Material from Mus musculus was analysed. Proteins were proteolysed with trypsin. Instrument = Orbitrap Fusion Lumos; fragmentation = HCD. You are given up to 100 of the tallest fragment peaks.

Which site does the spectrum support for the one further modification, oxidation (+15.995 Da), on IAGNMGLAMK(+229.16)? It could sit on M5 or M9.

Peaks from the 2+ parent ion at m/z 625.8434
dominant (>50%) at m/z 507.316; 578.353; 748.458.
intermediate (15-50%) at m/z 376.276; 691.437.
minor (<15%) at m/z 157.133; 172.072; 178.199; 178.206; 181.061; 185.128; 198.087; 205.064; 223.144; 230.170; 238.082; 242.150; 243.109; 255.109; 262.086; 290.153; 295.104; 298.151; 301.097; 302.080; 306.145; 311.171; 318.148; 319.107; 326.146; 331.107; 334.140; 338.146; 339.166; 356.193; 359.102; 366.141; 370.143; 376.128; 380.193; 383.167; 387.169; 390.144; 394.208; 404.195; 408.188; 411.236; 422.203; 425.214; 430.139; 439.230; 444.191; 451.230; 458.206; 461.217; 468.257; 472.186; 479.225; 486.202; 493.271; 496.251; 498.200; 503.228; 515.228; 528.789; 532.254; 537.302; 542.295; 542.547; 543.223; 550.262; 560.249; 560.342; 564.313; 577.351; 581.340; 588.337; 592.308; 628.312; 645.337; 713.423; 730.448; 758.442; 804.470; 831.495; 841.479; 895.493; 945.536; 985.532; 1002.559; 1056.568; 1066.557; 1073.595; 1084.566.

The peptide is IAGNM(+15.99)GLAMK(+229.16); the site is M5. Putting the modification on M5 matches y2 at 507.316, y3 at 578.353 and y5 at 748.458; putting it on M9 does not.

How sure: secure
Annotation:
578.35 → y3
507.32 → y2
748.46 → y5
376.28 → y1
691.44 → y4
831.50 → y6-CH4SO
230.17 → whole tag
185.13 → b2
157.13 → a2
1002.56 → y8-CH4SO
319.11 → int(GNM(+15.99))
243.11 → int(AGN)
318.15 → int(M(+15.99)GL)
262.09 → int(NM(+15.99))
543.22 → b6-NH3
242.15 → b3
390.14 → int(AGNM(+15.99))
205.06 → int(M(+15.99)G)
172.07 → int(GN)
895.49 → y6
486.20 → b5-NH3
496.25 → b6-CH4SO
356.19 → b4
532.25 → a6
1073.60 → y9-CH4SO
339.17 → b4-NH3
439.23 → b5-CH4SO
560.25 → b6
945.54 → y7-CH4SO
1066.56 → y8
376.13 → int(GNM(+15.99)G)
503.23 → b5
560.34 → y3-H2O